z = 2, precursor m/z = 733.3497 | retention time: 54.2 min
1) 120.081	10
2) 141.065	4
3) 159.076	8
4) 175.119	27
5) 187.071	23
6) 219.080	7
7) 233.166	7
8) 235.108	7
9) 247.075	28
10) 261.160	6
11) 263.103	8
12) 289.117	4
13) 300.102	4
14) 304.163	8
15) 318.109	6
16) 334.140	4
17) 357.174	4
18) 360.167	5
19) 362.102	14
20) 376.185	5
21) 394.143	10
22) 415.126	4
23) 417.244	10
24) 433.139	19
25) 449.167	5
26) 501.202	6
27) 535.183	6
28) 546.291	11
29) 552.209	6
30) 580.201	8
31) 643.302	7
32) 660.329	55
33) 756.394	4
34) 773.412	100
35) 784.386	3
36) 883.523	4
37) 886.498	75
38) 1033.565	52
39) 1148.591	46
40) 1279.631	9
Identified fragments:
y6: 773.41
y7: 886.50
y5: 660.33
y8: 1033.57
y9: 1148.59
int(DM): 247.08
y1: 175.12
b2: 187.07
b4: 433.14
int(DMD): 362.10
y4: 546.29
y3: 417.24
int(MDF): 394.14
imm F: 120.08
y10: 1279.63
int(DF): 263.10
y2: 304.16
a2: 159.08
b5: 580.20
int(DM-28): 219.08
y5-17: 643.30
int(FL-28): 233.17
int(DF-28): 235.11
int(FL): 261.16
a5: 552.21
b3: 318.11
int(DFL): 376.19
b4-18: 415.13
b3-18: 300.10
y6-17: 756.39
int(LNE): 357.17
Match: ADMDFLLNELER
Match confidence: near certain, 99%
Mods: none
Precursor mass error: -4.8 ppm
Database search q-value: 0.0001
Species: Bos taurus
Measured neutral mass: 1464.685 Da

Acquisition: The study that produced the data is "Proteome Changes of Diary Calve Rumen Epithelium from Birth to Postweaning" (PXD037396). Species: Bos taurus. Conditions of this sample: strain: Holstein; material: rumen epithelium. Peptides were produced with trypsin as the protease. Recorded with HCD fragmentation (instrument: Q Exactive HF).